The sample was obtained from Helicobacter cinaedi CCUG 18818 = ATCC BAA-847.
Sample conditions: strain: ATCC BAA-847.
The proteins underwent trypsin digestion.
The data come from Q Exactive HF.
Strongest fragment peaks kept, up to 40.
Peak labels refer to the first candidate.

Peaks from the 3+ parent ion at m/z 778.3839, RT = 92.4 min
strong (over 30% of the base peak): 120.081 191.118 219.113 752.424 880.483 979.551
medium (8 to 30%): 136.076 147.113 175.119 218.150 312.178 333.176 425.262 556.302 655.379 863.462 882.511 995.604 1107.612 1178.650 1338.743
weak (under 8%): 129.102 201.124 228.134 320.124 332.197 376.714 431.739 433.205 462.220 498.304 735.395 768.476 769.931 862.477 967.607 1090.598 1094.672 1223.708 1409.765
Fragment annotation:
- 175.12: y1+
- 312.18: y2+
- 425.26: y3+
- 556.30: y4+
- 752.42: y6+
- 376.71: y6++
- 880.48: y7+
- 979.55: y8+
- 1107.61: y9+
- 1178.65: y10+
- 219.11: b2+
- 332.20: b3+
- 735.40: y6-NH3+
- 863.46: y7-NH3+
- 191.12: a2+
- 201.12: LS internal
- 228.13: QV internal
- 120.08: immonium F
- 136.08: immonium Y
Suggested sequence: FALSYTDENNAQVQPVMIHR
Certainty: 99%
Next best: none in contention
Modified residues: none; Elemental formula: C102H157N29O32S; Calculated mass: 2332.1270 Da; Mass error: +1.2 ppm; Intensity explained: 71%; Protein match: Threonine--tRNA ligase (thrS, A0AAI8QHB7); Taxon: Helicobacter cinaedi; Order not shown by the fragments: F1-A2, S4-N10, P15-V16
Another precursor seems to contribute: RVANTIINIVEDAK (2+, m/z 778.44): y1+ 147.11, y2+ 218.15, y3+ 333.18, y4+ 462.22, b7+ 768.48, b8+ 882.51, b9+ 995.60, b10+ 1094.67, b11+ 1223.71, b12+ 1338.74